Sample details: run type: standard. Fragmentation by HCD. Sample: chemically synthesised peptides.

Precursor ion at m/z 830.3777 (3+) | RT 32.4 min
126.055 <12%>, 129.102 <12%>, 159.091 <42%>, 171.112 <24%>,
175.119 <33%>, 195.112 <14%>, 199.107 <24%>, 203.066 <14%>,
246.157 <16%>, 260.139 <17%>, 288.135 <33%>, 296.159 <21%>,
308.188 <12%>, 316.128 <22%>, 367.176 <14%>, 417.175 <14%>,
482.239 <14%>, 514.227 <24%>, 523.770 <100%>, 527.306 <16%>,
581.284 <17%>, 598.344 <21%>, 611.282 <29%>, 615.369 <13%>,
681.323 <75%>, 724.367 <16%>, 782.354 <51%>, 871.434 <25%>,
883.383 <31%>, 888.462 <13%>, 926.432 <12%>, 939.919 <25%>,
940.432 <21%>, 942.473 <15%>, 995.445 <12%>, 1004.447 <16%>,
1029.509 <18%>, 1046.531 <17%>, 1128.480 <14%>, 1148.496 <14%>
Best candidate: PPTWEISDSDAEDSAGSEAAARAR
Probability correct: 99%
Elemental formula: C102H157N31O42 | Theoretical neutral mass: 2488.1102 Da | Observed mass: 2488.111 Da | Stretches of unproven order: S7-D8, S9-D10, A11-E12, S14-A15, G16-E18, A19-R22
Peak identities: y1+ = 175.119 | y2+ = 246.157 | y6+ = 615.369 | y6++ = 308.188 | y9+ = 888.462 | y11+ = 1046.531 | y11++ = 523.770 | y12++ = 581.284 | y14++ = 681.323 | y16++ = 782.354 | y18++ = 883.383 | y19++ = 939.919 | y20++ = 1004.447 | b2+ = 195.112 | b3+ = 296.159 | b4+ = 482.239 | b5+ = 611.282 | b6+ = 724.367 | b8+ = 926.432 | b10+ = 1128.480 | y5-NH3+ = 527.306 | y6-NH3+ = 598.344 | y9-NH3+ = 871.434 | y10-NH3+ = 942.473 | y11-NH3+ = 1029.509 | b9-H2O+ = 995.445 | internal-PT-CO = 171.112 | internal-PT = 199.107 | internal-SD = 203.066 | internal-TW-CO = 260.139 | internal-TW = 288.135 | internal-WE = 316.128 | internal-TWE = 417.175 | internal-PTWE = 514.227 | imm. W = 159.091